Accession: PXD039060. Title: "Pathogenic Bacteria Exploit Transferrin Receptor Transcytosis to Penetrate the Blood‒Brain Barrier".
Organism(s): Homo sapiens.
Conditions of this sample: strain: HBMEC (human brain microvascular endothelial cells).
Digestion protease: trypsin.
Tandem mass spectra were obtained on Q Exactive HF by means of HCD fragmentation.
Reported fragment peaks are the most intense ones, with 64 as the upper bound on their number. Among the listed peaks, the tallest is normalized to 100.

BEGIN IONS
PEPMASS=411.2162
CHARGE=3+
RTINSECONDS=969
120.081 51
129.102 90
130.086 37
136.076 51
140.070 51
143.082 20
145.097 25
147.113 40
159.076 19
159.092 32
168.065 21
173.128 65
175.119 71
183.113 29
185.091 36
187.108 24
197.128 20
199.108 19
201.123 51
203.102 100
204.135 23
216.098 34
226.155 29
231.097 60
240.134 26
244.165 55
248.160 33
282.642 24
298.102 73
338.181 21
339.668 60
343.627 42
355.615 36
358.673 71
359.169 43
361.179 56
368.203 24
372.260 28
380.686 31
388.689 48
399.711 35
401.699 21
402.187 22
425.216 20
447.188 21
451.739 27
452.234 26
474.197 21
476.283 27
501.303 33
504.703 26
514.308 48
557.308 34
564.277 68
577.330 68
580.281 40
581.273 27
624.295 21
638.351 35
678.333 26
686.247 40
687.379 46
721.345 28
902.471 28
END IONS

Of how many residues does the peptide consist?
Number of residues: 10.

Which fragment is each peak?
{"129.102": "y(1)-H2O+", "130.086": "y(1)-NH3+", "147.113": "y(1)+", "159.092": "Imm-W", "203.102": "a(2)+", "226.155": "y(2)-H2O+", "231.097": "b(2)+", "244.165": "y(2)+", "372.260": "y(3)+", "399.711": "y(6)-NH3++", "451.739": "y(7)++", "501.303": "y(4)+", "687.379": "y(5)+", "902.471": "y(7)+"}

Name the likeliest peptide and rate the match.
TEVSQWEKPK
Match confidence: secure

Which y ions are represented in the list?
y1, y2, y3, y4, y5 and y7.

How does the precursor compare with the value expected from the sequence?
The error is +1.9 ppm relative to the theoretical m/z of 411.2154.

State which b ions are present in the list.
b2.